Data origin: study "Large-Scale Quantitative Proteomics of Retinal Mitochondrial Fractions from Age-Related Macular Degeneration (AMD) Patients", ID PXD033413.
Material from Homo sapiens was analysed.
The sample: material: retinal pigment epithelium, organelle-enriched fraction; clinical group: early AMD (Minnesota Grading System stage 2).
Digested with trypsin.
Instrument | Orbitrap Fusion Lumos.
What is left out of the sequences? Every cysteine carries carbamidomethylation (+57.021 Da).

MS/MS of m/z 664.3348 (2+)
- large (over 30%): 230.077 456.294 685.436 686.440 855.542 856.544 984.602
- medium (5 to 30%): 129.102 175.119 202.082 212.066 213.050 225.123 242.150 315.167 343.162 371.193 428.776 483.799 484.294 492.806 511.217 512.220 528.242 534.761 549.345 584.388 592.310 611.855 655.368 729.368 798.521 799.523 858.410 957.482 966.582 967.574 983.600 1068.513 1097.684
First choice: (+42.01)-SIQVEHPAGGYK - 0.90
Formula: C59H90N16O19; Intensity explained: 13%; Bond coverage: 4 of 11; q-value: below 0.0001; Residues whose order the peaks leave open: S1-Q3, P7-K12
Assigned peaks: 592.31 -> y6+, 957.48 -> y9+, 225.12 -> b2-H2O+, 858.41 -> y8+, 1068.51 -> y10-NH3+, 371.19 -> b3+, 729.37 -> y7+, 129.10 -> y1-H2O+, 534.76 -> y10-NH3++